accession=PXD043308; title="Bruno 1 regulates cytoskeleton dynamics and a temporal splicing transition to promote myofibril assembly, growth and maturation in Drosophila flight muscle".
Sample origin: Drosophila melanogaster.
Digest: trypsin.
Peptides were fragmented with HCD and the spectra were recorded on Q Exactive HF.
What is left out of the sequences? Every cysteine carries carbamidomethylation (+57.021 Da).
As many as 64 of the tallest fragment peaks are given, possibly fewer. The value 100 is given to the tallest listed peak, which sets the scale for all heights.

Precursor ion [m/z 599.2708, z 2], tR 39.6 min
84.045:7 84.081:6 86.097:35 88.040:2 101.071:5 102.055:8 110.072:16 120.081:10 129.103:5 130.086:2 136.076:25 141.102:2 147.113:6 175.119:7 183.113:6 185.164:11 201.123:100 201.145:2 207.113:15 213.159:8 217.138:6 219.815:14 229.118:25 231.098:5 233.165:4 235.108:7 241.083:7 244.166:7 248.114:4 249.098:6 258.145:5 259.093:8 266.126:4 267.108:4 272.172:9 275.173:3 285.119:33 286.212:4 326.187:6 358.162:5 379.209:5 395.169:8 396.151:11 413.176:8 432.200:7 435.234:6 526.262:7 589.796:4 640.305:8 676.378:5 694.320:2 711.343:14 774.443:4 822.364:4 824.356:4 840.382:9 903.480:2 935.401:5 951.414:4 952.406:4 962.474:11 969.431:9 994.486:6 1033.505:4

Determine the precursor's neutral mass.
1196.527 Da, which is the difference m/z − 1.00728 multiplied by 2.

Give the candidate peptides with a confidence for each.
DLEEANIQHE
Reliability: high, 99%
Close rivals: none

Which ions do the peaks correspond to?
y2 (285.119); y3 (413.176); y4 (526.262); y5 (640.305); y6 (711.343); y7 (840.382); y8 (969.431); b2 (229.118); b3 (358.162); y2-H2O (267.108); y3-H2O (395.169); y3-NH3 (396.151); y6-NH3 (694.320); y8-H2O (951.414); y8-NH3 (952.406); a1 (88.040); a2 (201.123); int. EE-CO (231.098); int. EE-H2O (241.083); int. EE (259.093); int. QH (266.126); int. IQH (379.209); immonium E-H2O (84.045); immonium L/I (86.097); immonium Q (101.071); immonium E (102.055); immonium H (110.072)

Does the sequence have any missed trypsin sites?
Count: 0.

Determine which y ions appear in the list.
y2, y3, y4, y5, y6, y7 and y8.

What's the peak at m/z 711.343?
The ion at m/z 711.343 is y6, corresponding to the last 6 residues (ANIQHE), charge 1+.